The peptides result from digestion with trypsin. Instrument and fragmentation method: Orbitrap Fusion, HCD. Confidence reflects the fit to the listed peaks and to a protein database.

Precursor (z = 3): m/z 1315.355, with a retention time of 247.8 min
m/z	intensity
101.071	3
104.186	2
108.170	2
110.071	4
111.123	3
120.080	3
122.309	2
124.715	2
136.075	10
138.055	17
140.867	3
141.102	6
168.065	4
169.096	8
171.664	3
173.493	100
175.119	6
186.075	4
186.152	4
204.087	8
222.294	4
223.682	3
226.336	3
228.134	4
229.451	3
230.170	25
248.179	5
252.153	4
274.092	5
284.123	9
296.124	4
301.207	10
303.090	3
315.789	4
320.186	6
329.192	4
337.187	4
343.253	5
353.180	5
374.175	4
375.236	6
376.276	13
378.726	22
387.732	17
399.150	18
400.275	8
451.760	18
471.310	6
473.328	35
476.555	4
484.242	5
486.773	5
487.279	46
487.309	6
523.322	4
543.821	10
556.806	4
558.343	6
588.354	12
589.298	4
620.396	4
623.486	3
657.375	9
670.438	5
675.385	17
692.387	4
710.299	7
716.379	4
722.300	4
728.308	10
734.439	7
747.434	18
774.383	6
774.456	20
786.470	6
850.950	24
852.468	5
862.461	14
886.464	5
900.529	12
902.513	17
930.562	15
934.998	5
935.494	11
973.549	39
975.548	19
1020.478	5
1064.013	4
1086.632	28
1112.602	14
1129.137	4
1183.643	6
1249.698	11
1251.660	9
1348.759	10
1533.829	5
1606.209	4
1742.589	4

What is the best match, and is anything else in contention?
1. [TMT6plex]-GSITSVQAIYVPADDLTDPAPATTFAHLDATTVLSR (99%)

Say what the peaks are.
175.119 [y1]; 375.236 [y3]; 747.434 [y7]; 862.461 [y8]; 975.548 [y9]; 1112.602 [y10]; 556.806 [y10^2]; 1183.643 [y11]; 716.379 [y13^2]; 850.950 [y16^2]; 886.464 [y17^2]; 934.998 [y18^2]; 487.309 [b3]; 588.354 [b4]; 675.385 [b5]; 774.456 [b6]; 902.513 [b7]; 973.549 [b8]; 1086.632 [b9]; 1249.698 [b10]; 1348.759 [b11]; 657.375 [b5-H2O]; 284.123 [internal PAD]; 337.187 [internal PAPA]; 399.150 [internal PADD]; 589.298 [internal PATTFA]; 101.071 [immonium Q]; 110.071 [immonium H]; 120.080 [immonium F]; 136.075 [immonium Y]; 230.170 [tag ion]; 935.494 [y18^2 isotope]

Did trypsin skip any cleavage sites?
There are none.

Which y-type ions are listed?
y1, y3, y7, y8, y9, y10, y11, y13, y16, y17 and y18.